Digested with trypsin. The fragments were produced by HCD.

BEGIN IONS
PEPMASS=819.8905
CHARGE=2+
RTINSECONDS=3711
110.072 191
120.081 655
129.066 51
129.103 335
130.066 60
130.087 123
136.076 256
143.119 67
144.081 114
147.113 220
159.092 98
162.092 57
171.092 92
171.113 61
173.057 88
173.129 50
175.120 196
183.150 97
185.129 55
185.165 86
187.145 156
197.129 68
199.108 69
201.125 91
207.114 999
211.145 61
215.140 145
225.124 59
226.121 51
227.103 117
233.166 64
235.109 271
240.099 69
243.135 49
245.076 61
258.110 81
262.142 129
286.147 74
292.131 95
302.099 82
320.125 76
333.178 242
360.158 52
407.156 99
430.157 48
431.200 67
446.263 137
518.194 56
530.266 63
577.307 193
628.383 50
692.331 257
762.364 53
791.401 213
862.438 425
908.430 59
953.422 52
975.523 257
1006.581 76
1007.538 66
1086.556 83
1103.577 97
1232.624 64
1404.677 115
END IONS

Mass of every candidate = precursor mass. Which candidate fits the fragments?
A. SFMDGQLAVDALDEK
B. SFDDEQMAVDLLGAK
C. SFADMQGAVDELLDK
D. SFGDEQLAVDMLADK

Final answer: D, SFGDEQLAVDMLADK.

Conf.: very strong, 99%
Peak annotations: 120.081 immonium F, 129.103 y1-H2O, 130.087 y1-NH3, 143.119 int(AV-CO), 147.113 y1, 171.113 int(AV), 173.057 int(GD), 185.129 int(LA), 207.114 a2, 235.109 b2, 240.099 int(EQ-H2O), 245.076 int(DE), 258.110 int(EQ), 262.142 y2, 292.131 b3, 302.099 int(GDE), 320.125 int(FGD), 333.178 y3, 360.158 int(DML), 407.156 b4, 430.157 int(GDEQ), 431.200 int(DMLA), 446.263 y4, 518.194 b5-H2O, 577.307 y5, 692.331 y6, 791.401 y7, 862.438 y8, 975.523 y9, 1086.556 y10-NH3, 1103.577 y10, 1232.624 y11, 1404.677 y13